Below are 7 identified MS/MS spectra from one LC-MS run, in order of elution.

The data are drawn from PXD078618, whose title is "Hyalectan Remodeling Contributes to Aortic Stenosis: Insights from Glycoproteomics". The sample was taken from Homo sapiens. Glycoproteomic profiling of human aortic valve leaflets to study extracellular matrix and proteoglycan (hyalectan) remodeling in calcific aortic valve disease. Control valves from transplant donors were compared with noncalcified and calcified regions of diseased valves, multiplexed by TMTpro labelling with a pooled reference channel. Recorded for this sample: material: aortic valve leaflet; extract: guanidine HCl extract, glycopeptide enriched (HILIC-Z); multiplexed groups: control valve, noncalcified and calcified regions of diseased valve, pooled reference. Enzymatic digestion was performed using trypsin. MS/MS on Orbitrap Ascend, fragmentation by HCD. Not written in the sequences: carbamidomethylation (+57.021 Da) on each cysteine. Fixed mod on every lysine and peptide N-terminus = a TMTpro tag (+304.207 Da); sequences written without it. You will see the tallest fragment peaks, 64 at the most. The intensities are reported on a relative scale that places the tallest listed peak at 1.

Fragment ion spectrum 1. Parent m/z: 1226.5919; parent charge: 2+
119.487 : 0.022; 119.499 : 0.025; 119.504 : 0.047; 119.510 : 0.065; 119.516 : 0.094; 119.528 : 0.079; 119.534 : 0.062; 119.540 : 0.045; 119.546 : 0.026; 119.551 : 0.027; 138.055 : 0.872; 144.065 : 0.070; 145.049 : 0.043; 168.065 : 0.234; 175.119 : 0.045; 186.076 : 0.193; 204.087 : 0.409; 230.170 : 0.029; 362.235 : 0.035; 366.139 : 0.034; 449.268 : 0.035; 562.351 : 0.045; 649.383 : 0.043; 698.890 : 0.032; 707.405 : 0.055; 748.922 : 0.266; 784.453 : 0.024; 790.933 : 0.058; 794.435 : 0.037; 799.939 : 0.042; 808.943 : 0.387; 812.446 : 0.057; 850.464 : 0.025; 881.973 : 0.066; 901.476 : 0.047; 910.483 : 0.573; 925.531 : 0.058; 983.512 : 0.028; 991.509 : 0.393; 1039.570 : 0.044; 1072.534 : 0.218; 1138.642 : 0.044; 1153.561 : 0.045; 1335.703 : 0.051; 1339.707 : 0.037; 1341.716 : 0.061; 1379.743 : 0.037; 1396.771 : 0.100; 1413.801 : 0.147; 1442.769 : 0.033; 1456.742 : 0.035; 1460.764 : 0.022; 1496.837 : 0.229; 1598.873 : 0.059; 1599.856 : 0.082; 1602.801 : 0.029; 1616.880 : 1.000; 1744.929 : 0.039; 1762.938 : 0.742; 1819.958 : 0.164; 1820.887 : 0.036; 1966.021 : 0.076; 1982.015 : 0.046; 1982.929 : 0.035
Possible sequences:
  GSLSYLN(HexNAc2Hex3Fuc1)VTR | 90%
Modifications: an N-glycan of composition HexNAc2Hex3Fuc1 on N7
Calculated monoisotopic mass: 2451.1699 Da
Backbone bonds with an ion: 9 of 9
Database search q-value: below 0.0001
From protein: Cathepsin D (CTSD, P07339)
Assignments:
119.487 : 0.022 <unknown>; 119.499 : 0.025 <unknown>; 119.504 : 0.047 <unknown>; 119.510 : 0.065 <unknown>; 119.516 : 0.094 <unknown>; 119.528 : 0.079 <unknown>; 119.534 : 0.062 <unknown>; 119.540 : 0.045 <unknown>; 119.546 : 0.026 <unknown>; 119.551 : 0.027 <unknown>; 138.055 : 0.872 <oxonium HexNAc fragment>; 144.065 : 0.070 <oxonium HexNAc fragment>; 145.049 : 0.043 <unknown>; 168.065 : 0.234 <oxonium HexNAc-2H2O>; 175.119 : 0.045 <y1>; 186.076 : 0.193 <oxonium HexNAc-H2O>; 204.087 : 0.409 <oxonium HexNAc>; 230.170 : 0.029 <unknown>; 362.235 : 0.035 <b1>; 366.139 : 0.034 <oxonium HexHexNAc>; 449.268 : 0.035 <b2>; 562.351 : 0.045 <b3>; 649.383 : 0.043 <b4>; 698.890 : 0.032 <unknown>; 707.405 : 0.055 <Y0^2>; 748.922 : 0.266 <unknown>; 784.453 : 0.024 <a5>; 790.933 : 0.058 <unknown>; 794.435 : 0.037 <b5-H2O>; 799.939 : 0.042 <unknown>; 808.943 : 0.387 <Y1^2>; 812.446 : 0.057 <b5>; 850.464 : 0.025 <unknown>; 881.973 : 0.066 <Y1+Fuc^2>; 901.476 : 0.047 <unknown>; 910.483 : 0.573 <Y2^2>; 925.531 : 0.058 <b6>; 983.512 : 0.028 <Y2+Fuc^2>; 991.509 : 0.393 <Y3^2>; 1039.570 : 0.044 <b7>; 1072.534 : 0.218 <Y4^2>; 1138.642 : 0.044 <b8>; 1153.561 : 0.045 <Y5^2>; 1335.703 : 0.051 <unknown>; 1339.707 : 0.037 <unknown>; 1341.716 : 0.061 <unknown>; 1379.743 : 0.037 <unknown>; 1396.771 : 0.100 <unknown>; 1413.801 : 0.147 <Y0>; 1442.769 : 0.033 <unknown>; 1456.742 : 0.035 <unknown>; 1460.764 : 0.022 <unknown>; 1496.837 : 0.229 <unknown>; 1598.873 : 0.059 <unknown>; 1599.856 : 0.082 <unknown>; 1602.801 : 0.029 <unknown>; 1616.880 : 1.000 <Y1>; 1744.929 : 0.039 <unknown>; 1762.938 : 0.742 <Y1+Fuc>; 1819.958 : 0.164 <Y2>; 1820.887 : 0.036 <unknown>; 1966.021 : 0.076 <Y2+Fuc>; 1982.015 : 0.046 <Y3>; 1982.929 : 0.035 <unknown>

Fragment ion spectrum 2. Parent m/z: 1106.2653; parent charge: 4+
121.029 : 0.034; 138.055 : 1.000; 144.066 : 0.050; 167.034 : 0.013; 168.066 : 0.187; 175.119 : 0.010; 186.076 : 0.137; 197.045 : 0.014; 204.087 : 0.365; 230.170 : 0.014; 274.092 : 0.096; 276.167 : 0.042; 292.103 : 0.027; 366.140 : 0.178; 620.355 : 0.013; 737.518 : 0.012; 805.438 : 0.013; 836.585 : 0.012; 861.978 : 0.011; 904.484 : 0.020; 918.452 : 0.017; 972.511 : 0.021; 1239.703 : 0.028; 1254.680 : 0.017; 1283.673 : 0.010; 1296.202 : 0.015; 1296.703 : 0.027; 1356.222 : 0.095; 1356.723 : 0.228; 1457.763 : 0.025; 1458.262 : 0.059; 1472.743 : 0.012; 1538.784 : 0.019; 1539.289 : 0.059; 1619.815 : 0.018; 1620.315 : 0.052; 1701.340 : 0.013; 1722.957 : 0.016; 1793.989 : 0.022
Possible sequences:
  KVCQDCPLLAPLN(HexNAc4Hex5NeuAc1)DTR | 90%
Modifications: an N-glycan of composition HexNAc4Hex5NeuAc1 on N13
Calculated monoisotopic mass: 4421.0256 Da
Backbone bonds with an ion: 8 of 15
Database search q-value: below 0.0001
From protein: Alpha-2-HS-glycoprotein (AHSG, P02765)
Assignments:
121.029 : 0.034 <unknown>; 138.055 : 1.000 <oxonium HexNAc fragment>; 144.066 : 0.050 <oxonium HexNAc fragment>; 167.034 : 0.013 <unknown>; 168.066 : 0.187 <oxonium HexNAc-2H2O>; 175.119 : 0.010 <y1>; 186.076 : 0.137 <oxonium HexNAc-H2O>; 197.045 : 0.014 <unknown>; 204.087 : 0.365 <oxonium HexNAc>; 230.170 : 0.014 <unknown>; 274.092 : 0.096 <oxonium NeuAc-H2O>; 276.167 : 0.042 <y2>; 292.103 : 0.027 <oxonium NeuAc>; 366.140 : 0.178 <oxonium HexHexNAc>; 620.355 : 0.013 <b5^2>; 737.518 : 0.012 <b1>; 805.438 : 0.013 <b8^2>; 836.585 : 0.012 <b2>; 861.978 : 0.011 <b9^2>; 904.484 : 0.020 <Y1^3>; 918.452 : 0.017 <unknown>; 972.511 : 0.021 <unknown>; 1239.703 : 0.028 <b5>; 1254.680 : 0.017 <Y0^2>; 1283.673 : 0.010 <unknown>; 1296.202 : 0.015 <unknown>; 1296.703 : 0.027 <unknown>; 1356.222 : 0.095 <Y1^2>; 1356.723 : 0.228 <Y1^2+i>; 1457.763 : 0.025 <Y2^2>; 1458.262 : 0.059 <Y2^2+i>; 1472.743 : 0.012 <unknown>; 1538.784 : 0.019 <Y3^2>; 1539.289 : 0.059 <Y3^2+i>; 1619.815 : 0.018 <Y4^2>; 1620.315 : 0.052 <Y4^2+i>; 1701.340 : 0.013 <unknown>; 1722.957 : 0.016 <b9>; 1793.989 : 0.022 <b10>

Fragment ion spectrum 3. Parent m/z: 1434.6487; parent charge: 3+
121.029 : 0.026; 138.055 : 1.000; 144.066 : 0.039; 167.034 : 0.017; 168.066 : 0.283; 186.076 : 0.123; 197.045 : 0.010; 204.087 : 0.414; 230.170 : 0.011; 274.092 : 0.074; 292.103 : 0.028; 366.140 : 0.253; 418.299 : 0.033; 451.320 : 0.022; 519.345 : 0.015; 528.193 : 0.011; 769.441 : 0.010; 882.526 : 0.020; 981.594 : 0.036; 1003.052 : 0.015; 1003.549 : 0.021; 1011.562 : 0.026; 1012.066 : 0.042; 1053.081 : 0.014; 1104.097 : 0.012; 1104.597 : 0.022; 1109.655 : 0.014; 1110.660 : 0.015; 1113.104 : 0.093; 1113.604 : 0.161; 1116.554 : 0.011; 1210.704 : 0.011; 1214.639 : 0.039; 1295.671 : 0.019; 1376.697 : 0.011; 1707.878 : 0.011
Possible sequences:
  ITYSIVQTN(HexNAc5Hex6NeuAc1)CSK picked at isotope +1 | 90%
Modifications: an N-glycan of composition HexNAc5Hex6NeuAc1 on N9
Calculated monoisotopic mass: 4299.9205 Da
Backbone bonds with an ion: 8 of 11
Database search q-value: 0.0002
From protein: Kininogen-1 (KNG1, P01042)
Assignments:
121.029 : 0.026 <unknown>; 138.055 : 1.000 <oxonium HexNAc fragment>; 144.066 : 0.039 <oxonium HexNAc fragment>; 167.034 : 0.017 <unknown>; 168.066 : 0.283 <oxonium HexNAc-2H2O>; 186.076 : 0.123 <oxonium HexNAc-H2O>; 197.045 : 0.010 <unknown>; 204.087 : 0.414 <oxonium HexNAc>; 230.170 : 0.011 <unknown>; 274.092 : 0.074 <oxonium NeuAc-H2O>; 292.103 : 0.028 <oxonium NeuAc>; 366.140 : 0.253 <oxonium HexHexNAc>; 418.299 : 0.033 <b1>; 451.320 : 0.022 <y1>; 519.345 : 0.015 <b2>; 528.193 : 0.011 <oxonium Hex2HexNAc>; 769.441 : 0.010 <b4>; 882.526 : 0.020 <b5>; 981.594 : 0.036 <b6>; 1003.052 : 0.015 <unknown>; 1003.549 : 0.021 <unknown>; 1011.562 : 0.026 <Y0^2>; 1012.066 : 0.042 <Y0^2+i>; 1053.081 : 0.014 <unknown>; 1104.097 : 0.012 <unknown>; 1104.597 : 0.022 <unknown>; 1109.655 : 0.014 <b7>; 1110.660 : 0.015 <b7+i>; 1113.104 : 0.093 <Y1^2>; 1113.604 : 0.161 <Y1^2+i>; 1116.554 : 0.011 <unknown>; 1210.704 : 0.011 <b8>; 1214.639 : 0.039 <Y2^2>; 1295.671 : 0.019 <Y3^2>; 1376.697 : 0.011 <Y4^2>; 1707.878 : 0.011 <unknown>

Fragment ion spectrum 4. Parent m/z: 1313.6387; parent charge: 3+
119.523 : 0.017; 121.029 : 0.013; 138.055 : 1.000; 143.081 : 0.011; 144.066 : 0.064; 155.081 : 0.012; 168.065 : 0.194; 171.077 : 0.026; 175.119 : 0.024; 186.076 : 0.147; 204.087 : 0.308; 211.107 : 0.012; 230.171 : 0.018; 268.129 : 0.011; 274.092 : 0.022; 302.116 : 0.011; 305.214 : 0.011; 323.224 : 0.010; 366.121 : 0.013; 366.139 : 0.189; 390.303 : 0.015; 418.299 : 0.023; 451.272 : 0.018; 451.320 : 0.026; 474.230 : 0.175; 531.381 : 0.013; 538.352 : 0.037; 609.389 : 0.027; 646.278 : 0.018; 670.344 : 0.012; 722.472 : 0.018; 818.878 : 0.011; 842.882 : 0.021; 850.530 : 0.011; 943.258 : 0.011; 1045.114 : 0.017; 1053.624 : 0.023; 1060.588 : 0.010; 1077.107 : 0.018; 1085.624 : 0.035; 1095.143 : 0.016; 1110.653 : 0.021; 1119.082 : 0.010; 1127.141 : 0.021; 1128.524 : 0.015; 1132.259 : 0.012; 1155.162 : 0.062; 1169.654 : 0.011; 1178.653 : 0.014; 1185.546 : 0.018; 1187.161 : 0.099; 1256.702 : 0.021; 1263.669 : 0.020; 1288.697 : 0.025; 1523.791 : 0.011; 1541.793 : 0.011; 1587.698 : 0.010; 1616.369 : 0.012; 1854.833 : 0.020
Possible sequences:
  ILNQTADM(ox)LQLASK plus an N-glycan near 1769 Da; its composition is open | 90%
Assignments:
119.523 : 0.017 <unknown>; 121.029 : 0.013 <unknown>; 138.055 : 1.000 <oxonium HexNAc fragment>; 143.081 : 0.011 <unknown>; 144.066 : 0.064 <oxonium HexNAc fragment>; 155.081 : 0.012 <unknown>; 168.065 : 0.194 <oxonium HexNAc-2H2O>; 171.077 : 0.026 <unknown>; 175.119 : 0.024 <unknown>; 186.076 : 0.147 <oxonium HexNAc-H2O>; 204.087 : 0.308 <oxonium HexNAc>; 211.107 : 0.012 <unknown>; 230.171 : 0.018 <unknown>; 268.129 : 0.011 <unknown>; 274.092 : 0.022 <unknown>; 302.116 : 0.011 <unknown>; 305.214 : 0.011 <intact tag>; 323.224 : 0.010 <unknown>; 366.121 : 0.013 <unknown>; 366.139 : 0.189 <oxonium HexHexNAc>; 390.303 : 0.015 <a1>; 418.299 : 0.023 <b1>; 451.272 : 0.018 <unknown>; 451.320 : 0.026 <y1>; 474.230 : 0.175 <unknown>; 531.381 : 0.013 <b2>; 538.352 : 0.037 <y2>; 609.389 : 0.027 <y3>; 646.278 : 0.018 <unknown>; 670.344 : 0.012 <unknown>; 722.472 : 0.018 <y4>; 818.878 : 0.011 <unknown>; 842.882 : 0.021 <unknown>; 850.530 : 0.011 <y5>; 943.258 : 0.011 <unknown>; 1045.114 : 0.017 <unknown>; 1053.624 : 0.023 <unknown>; 1060.588 : 0.010 <b7>; 1077.107 : 0.018 <unknown>; 1085.624 : 0.035 <Y0^2>; 1095.143 : 0.016 <unknown>; 1110.653 : 0.021 <y7>; 1119.082 : 0.010 <unknown>; 1127.141 : 0.021 <unknown>; 1128.524 : 0.015 <unknown>; 1132.259 : 0.012 <unknown>; 1155.162 : 0.062 <unknown>; 1169.654 : 0.011 <unknown>; 1178.653 : 0.014 <unknown>; 1185.546 : 0.018 <unknown>; 1187.161 : 0.099 <Y1^2>; 1256.702 : 0.021 <unknown>; 1263.669 : 0.020 <unknown>; 1288.697 : 0.025 <Y2^2>; 1523.791 : 0.011 <unknown>; 1541.793 : 0.011 <unknown>; 1587.698 : 0.010 <unknown>; 1616.369 : 0.012 <unknown>; 1854.833 : 0.020 <unknown>

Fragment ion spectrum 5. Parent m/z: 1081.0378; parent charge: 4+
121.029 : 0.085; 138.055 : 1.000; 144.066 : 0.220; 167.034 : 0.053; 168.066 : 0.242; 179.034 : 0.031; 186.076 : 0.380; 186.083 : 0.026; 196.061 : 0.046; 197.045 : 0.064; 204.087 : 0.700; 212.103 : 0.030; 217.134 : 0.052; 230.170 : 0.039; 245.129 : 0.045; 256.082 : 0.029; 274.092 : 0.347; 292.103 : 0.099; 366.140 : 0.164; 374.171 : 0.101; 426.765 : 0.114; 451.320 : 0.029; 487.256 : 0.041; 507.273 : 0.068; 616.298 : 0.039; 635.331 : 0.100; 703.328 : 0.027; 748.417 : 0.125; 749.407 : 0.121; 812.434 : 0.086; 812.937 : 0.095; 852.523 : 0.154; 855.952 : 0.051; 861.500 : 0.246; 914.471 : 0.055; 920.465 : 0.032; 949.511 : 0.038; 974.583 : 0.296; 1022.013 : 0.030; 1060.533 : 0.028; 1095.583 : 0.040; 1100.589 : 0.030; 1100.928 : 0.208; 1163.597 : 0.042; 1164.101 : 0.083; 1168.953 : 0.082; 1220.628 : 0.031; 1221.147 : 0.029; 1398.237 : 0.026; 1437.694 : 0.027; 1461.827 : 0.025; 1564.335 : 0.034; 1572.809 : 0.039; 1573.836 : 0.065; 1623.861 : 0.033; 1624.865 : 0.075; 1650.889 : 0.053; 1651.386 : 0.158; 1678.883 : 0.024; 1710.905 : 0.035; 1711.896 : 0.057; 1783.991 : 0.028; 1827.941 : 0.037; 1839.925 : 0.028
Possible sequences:
  SDQLILPFELESPNVATSSDSGTRK with O-linked sugar of composition HexNAc2Hex2NeuAc1 (+1021.360 Da) (unlocalised) | 90%
Assignments:
121.029 : 0.085 <unknown>; 138.055 : 1.000 <oxonium HexNAc fragment>; 144.066 : 0.220 <oxonium HexNAc fragment>; 167.034 : 0.053 <unknown>; 168.066 : 0.242 <oxonium HexNAc-2H2O>; 179.034 : 0.031 <unknown>; 186.076 : 0.380 <oxonium HexNAc-H2O>; 186.083 : 0.026 <unknown>; 196.061 : 0.046 <unknown>; 197.045 : 0.064 <unknown>; 204.087 : 0.700 <oxonium HexNAc>; 212.103 : 0.030 <int PN>; 217.134 : 0.052 <int PF-CO>; 230.170 : 0.039 <unknown>; 245.129 : 0.045 <int PF>; 256.082 : 0.029 <unknown>; 274.092 : 0.347 <oxonium NeuAc-H2O>; 292.103 : 0.099 <oxonium NeuAc>; 366.140 : 0.164 <oxonium HexHexNAc>; 374.171 : 0.101 <int PFE>; 426.765 : 0.114 <y5^2>; 451.320 : 0.029 <y1>; 487.256 : 0.041 <int LPFE>; 507.273 : 0.068 <b2>; 616.298 : 0.039 <int PFELE>; 635.331 : 0.100 <b3>; 703.328 : 0.027 <int PFELES>; 748.417 : 0.125 <b4>; 749.407 : 0.121 <unknown>; 812.434 : 0.086 <y13^2>; 812.937 : 0.095 <y13^2+i>; 852.523 : 0.154 <y5>; 855.952 : 0.051 <y14^2>; 861.500 : 0.246 <b5>; 914.471 : 0.055 <unknown>; 920.465 : 0.032 <y15^2>; 949.511 : 0.038 <unknown>; 974.583 : 0.296 <b6>; 1022.013 : 0.030 <unknown>; 1060.533 : 0.028 <unknown>; 1095.583 : 0.040 <unknown>; 1100.589 : 0.030 <Y0^3>; 1100.928 : 0.208 <unknown>; 1163.597 : 0.042 <y19^2>; 1164.101 : 0.083 <y19^2+i>; 1168.953 : 0.082 <unknown>; 1220.628 : 0.031 <unknown>; 1221.147 : 0.029 <unknown>; 1398.237 : 0.026 <unknown>; 1437.694 : 0.027 <unknown>; 1461.827 : 0.025 <unknown>; 1564.335 : 0.034 <unknown>; 1572.809 : 0.039 <unknown>; 1573.836 : 0.065 <unknown>; 1623.861 : 0.033 <y13>; 1624.865 : 0.075 <unknown>; 1650.889 : 0.053 <unknown>; 1651.386 : 0.158 <unknown>; 1678.883 : 0.024 <unknown>; 1710.905 : 0.035 <y14>; 1711.896 : 0.057 <y14+i>; 1783.991 : 0.028 <unknown>; 1827.941 : 0.037 <unknown>; 1839.925 : 0.028 <y15>

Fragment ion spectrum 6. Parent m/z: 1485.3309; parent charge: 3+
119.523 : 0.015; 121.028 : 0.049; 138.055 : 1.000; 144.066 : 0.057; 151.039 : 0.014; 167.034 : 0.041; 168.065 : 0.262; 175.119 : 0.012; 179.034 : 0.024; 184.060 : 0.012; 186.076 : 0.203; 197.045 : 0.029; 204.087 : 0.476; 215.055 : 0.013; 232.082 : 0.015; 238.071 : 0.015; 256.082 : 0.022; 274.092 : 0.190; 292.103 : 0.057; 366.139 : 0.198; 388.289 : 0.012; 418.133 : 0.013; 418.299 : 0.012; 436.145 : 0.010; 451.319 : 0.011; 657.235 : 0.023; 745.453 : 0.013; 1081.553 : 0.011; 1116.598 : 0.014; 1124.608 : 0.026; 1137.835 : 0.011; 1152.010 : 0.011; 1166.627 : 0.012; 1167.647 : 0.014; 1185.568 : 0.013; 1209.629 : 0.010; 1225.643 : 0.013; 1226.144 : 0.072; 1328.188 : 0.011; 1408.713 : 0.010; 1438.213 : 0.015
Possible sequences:
  AGLQAFFQVQECN(HexNAc4Hex5NeuAc2)K picked at isotope +1 | 90%
Modifications: an N-glycan of composition HexNAc4Hex5NeuAc2 on N13
Calculated monoisotopic mass: 4451.9692 Da
Backbone bonds with an ion: 4 of 13
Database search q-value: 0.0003
From protein: Ceruloplasmin (CP, P00450)
Assignments:
119.523 : 0.015 <unknown>; 121.028 : 0.049 <unknown>; 138.055 : 1.000 <oxonium HexNAc fragment>; 144.066 : 0.057 <oxonium HexNAc fragment>; 151.039 : 0.014 <unknown>; 167.034 : 0.041 <unknown>; 168.065 : 0.262 <oxonium HexNAc-2H2O>; 175.119 : 0.012 <unknown>; 179.034 : 0.024 <unknown>; 184.060 : 0.012 <unknown>; 186.076 : 0.203 <oxonium HexNAc-H2O>; 197.045 : 0.029 <unknown>; 204.087 : 0.476 <oxonium HexNAc>; 215.055 : 0.013 <unknown>; 232.082 : 0.015 <unknown>; 238.071 : 0.015 <unknown>; 256.082 : 0.022 <unknown>; 274.092 : 0.190 <oxonium NeuAc-H2O>; 292.103 : 0.057 <oxonium NeuAc>; 366.139 : 0.198 <oxonium HexHexNAc>; 388.289 : 0.012 <unknown>; 418.133 : 0.013 <unknown>; 418.299 : 0.012 <unknown>; 436.145 : 0.010 <unknown>; 451.319 : 0.011 <y1>; 657.235 : 0.023 <oxonium HexHexNAcNeuAc>; 745.453 : 0.013 <b5>; 1081.553 : 0.011 <y6>; 1116.598 : 0.014 <unknown>; 1124.608 : 0.026 <Y0^2>; 1137.835 : 0.011 <unknown>; 1152.010 : 0.011 <unknown>; 1166.627 : 0.012 <unknown>; 1167.647 : 0.014 <b8>; 1185.568 : 0.013 <unknown>; 1209.629 : 0.010 <y7>; 1225.643 : 0.013 <unknown>; 1226.144 : 0.072 <Y1^2>; 1328.188 : 0.011 <unknown>; 1408.713 : 0.010 <Y3^2>; 1438.213 : 0.015 <unknown>

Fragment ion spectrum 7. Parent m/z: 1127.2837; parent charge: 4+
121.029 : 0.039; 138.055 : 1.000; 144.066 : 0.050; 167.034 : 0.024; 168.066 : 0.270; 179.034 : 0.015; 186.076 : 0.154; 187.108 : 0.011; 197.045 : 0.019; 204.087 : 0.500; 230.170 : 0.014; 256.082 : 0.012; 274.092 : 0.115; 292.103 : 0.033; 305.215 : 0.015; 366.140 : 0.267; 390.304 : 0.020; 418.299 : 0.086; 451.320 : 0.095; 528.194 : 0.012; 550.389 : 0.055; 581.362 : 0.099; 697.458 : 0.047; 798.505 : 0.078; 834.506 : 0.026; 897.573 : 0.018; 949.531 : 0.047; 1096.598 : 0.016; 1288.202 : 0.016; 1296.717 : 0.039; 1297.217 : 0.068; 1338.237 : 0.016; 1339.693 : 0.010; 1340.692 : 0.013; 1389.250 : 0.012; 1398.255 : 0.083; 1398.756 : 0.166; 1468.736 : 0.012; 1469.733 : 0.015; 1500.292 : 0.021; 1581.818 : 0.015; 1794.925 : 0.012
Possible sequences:
  IYPGVDFGGEELN(HexNAc4Hex5NeuAc1)VTFVK | 90%
Modifications: an N-glycan of composition HexNAc4Hex5NeuAc1 on N13
Calculated monoisotopic mass: 4505.0903 Da
Backbone bonds with an ion: 13 of 17
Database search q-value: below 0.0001
From protein: Plasma kallikrein (KLKB1, P03952)
Assignments:
121.029 : 0.039 <unknown>; 138.055 : 1.000 <oxonium HexNAc fragment>; 144.066 : 0.050 <oxonium HexNAc fragment>; 167.034 : 0.024 <unknown>; 168.066 : 0.270 <oxonium HexNAc-2H2O>; 179.034 : 0.015 <unknown>; 186.076 : 0.154 <oxonium HexNAc-H2O>; 187.108 : 0.011 <unknown>; 197.045 : 0.019 <unknown>; 204.087 : 0.500 <oxonium HexNAc>; 230.170 : 0.014 <unknown>; 256.082 : 0.012 <unknown>; 274.092 : 0.115 <oxonium NeuAc-H2O>; 292.103 : 0.033 <oxonium NeuAc>; 305.215 : 0.015 <intact tag>; 366.140 : 0.267 <oxonium HexHexNAc>; 390.304 : 0.020 <a1>; 418.299 : 0.086 <b1>; 451.320 : 0.095 <y1>; 528.194 : 0.012 <oxonium Hex2HexNAc>; 550.389 : 0.055 <y2>; 581.362 : 0.099 <b2>; 697.458 : 0.047 <y3>; 798.505 : 0.078 <y4>; 834.506 : 0.026 <b5>; 897.573 : 0.018 <y5>; 949.531 : 0.047 <b6>; 1096.598 : 0.016 <b7>; 1288.202 : 0.016 <unknown>; 1296.717 : 0.039 <Y0^2>; 1297.217 : 0.068 <Y0^2+i>; 1338.237 : 0.016 <unknown>; 1339.693 : 0.010 <b10>; 1340.692 : 0.013 <b10+i>; 1389.250 : 0.012 <unknown>; 1398.255 : 0.083 <Y1^2>; 1398.756 : 0.166 <Y1^2+i>; 1468.736 : 0.012 <b11>; 1469.733 : 0.015 <b11+i>; 1500.292 : 0.021 <unknown>; 1581.818 : 0.015 <b12>; 1794.925 : 0.012 <b14>